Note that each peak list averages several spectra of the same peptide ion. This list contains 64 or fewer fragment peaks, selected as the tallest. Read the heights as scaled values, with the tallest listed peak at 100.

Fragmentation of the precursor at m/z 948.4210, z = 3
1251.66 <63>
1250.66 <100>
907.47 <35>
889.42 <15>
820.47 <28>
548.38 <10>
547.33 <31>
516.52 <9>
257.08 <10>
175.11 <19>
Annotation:
y1	175.11
y5	547.33
y8	820.47
y9	907.47
y12	1250.66
y9-H2O	889.42
y5+i	548.38
y12+i	1251.66
Top hit: IVAETSSSSSTSEAQQPDMSASDIGDSR, 60%

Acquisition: The sample was sourced from Zea mays. Ion dissociation was performed by HCD. Expect fragment mass errors of up to 0.5 m/z.